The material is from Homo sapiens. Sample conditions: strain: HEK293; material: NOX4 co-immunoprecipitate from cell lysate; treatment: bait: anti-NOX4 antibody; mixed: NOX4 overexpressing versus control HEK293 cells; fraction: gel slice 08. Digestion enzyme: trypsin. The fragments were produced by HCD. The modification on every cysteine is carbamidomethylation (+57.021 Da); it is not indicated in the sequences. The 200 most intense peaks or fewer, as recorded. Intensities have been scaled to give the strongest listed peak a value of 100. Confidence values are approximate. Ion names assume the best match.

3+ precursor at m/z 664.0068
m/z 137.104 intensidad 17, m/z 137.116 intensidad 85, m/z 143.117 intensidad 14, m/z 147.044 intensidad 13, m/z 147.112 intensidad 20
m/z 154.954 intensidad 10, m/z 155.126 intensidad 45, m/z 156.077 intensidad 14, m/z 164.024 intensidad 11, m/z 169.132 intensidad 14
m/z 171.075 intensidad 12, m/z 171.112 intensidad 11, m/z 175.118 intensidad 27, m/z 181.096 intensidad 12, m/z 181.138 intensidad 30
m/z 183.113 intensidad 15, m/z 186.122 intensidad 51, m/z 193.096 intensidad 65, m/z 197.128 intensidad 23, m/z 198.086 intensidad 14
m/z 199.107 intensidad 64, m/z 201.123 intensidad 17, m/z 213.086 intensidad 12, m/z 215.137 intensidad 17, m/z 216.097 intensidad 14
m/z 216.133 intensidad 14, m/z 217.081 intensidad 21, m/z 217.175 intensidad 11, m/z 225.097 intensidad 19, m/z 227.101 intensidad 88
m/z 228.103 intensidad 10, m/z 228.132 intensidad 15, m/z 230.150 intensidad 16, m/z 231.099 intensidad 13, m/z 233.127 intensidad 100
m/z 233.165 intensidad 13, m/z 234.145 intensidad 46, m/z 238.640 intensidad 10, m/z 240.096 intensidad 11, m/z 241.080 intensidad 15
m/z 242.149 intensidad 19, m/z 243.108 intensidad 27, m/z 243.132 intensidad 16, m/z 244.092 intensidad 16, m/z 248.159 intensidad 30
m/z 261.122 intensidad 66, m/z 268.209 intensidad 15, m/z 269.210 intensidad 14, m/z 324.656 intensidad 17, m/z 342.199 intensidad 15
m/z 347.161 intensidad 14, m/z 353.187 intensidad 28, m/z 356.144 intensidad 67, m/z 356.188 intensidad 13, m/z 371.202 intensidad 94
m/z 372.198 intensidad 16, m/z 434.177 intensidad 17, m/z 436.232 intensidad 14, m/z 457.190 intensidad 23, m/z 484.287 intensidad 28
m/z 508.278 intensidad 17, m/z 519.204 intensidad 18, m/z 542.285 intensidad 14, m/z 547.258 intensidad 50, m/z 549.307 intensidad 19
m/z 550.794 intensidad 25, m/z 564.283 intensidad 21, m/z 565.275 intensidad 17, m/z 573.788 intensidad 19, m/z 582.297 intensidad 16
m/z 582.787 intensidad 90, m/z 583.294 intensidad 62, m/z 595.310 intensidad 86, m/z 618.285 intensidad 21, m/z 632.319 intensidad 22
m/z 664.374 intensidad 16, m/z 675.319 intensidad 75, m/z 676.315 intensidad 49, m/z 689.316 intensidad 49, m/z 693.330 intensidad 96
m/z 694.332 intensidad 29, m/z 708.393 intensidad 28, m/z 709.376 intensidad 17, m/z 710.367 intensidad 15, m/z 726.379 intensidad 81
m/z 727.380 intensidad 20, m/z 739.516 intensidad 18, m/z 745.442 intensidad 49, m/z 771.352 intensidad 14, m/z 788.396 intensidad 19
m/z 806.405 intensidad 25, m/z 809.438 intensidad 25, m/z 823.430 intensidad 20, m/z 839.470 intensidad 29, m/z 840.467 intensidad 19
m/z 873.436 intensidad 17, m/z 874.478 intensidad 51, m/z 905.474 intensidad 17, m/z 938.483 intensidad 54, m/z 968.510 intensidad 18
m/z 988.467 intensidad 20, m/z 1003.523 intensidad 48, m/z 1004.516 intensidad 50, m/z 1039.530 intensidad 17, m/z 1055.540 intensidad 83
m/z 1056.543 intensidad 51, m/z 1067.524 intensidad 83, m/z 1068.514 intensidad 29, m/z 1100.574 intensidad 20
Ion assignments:
| m/z | ion |
|---|---|
| 147.112 | y1 |
| 198.086 | b3^2+ |
| 216.133 | y2-H2O |
| 234.145 | y2 |
| 240.096 | b2-H2O |
| 241.080 | b2-NH3 |
| 353.187 | y3-H2O |
| 371.202 | y3 |
| 434.177 | b4-H2O |
| 436.232 | internal QHGL |
| 484.287 | y4 |
| 547.258 | b5-H2O |
| 565.275 | b5 |
| 595.310 | y5-NH3 |
| 632.319 | b11^2+ |
| 675.319 | b6-H2O |
| 693.330 | b6 |
| 694.332 | b6 13C |
| 726.379 | y6 |
| 727.380 | y6 13C |
| 788.396 | b7-H2O |
| 806.405 | b7 |
| 839.470 | y7 |
| 840.467 | y7 13C |
| 968.510 | y8 |
| 1055.540 | y9 |
| 1056.543 | y9 13C |
Putative IDs:
1. EQHGLQLQSEINQLHSK picked at isotope +1, probability 0.90
Calculated monoisotopic mass: 1988.0076 Da
Backbone bonds with an ion: 12 of 16
Protein's organism: Homo sapiens
Neutral mass: 1988.999 Da (M+1 peak)
Residues whose order the peaks leave open: E1-H3, G4-L5, N12-Q13
Apparently also in the isolation window: YPEETLSLM[+15.9949]TK, 2+, precursor 664.32. Ions: y2 248.159, b2 261.122, y4 508.278, b4 519.204, y6 708.393, y7 809.438, y8 938.483, y9 1067.524